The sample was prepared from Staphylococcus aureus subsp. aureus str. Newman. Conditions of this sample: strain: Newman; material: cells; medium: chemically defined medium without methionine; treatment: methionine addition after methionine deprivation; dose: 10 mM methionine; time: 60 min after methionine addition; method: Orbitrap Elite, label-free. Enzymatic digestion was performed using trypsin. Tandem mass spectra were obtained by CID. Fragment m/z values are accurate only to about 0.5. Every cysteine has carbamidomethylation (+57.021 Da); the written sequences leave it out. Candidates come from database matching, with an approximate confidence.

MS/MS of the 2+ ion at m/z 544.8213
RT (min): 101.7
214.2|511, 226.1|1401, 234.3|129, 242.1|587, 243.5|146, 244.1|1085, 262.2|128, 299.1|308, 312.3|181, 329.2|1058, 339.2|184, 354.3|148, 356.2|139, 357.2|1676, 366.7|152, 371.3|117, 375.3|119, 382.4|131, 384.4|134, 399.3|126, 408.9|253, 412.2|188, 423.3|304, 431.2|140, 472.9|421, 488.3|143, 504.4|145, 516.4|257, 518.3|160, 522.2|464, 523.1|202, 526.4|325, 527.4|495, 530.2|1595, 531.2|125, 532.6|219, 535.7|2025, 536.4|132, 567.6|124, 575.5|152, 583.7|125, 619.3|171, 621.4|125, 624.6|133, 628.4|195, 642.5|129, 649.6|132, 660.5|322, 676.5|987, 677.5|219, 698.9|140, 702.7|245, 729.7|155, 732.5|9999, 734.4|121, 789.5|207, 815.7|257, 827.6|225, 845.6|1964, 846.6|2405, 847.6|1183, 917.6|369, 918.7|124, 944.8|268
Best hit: GSVIPLFIDK
Estimated confidence: almost certain, 99%
Chemical formula: C52H85N11O14 | Calculated monoisotopic mass: 1087.6277 Da | Backbone bonds with an ion: 5 of 9 | Protein match: UDP-glucose 4-epimerase (capE, A0A0H3K6B9) | Residues: 172-181 | Protein's organism: Staphylococcus aureus
Interpreted peaks:
ion	m/z
y4	522.2
y6	732.5
y7	845.6
y7^2	423.3
y8^2	472.9
y9^2	516.4
b3	244.1
b4	357.2
b3-H2O	226.1
a4	329.2
precursor-H2O^2	535.7
y4 M+1	523.1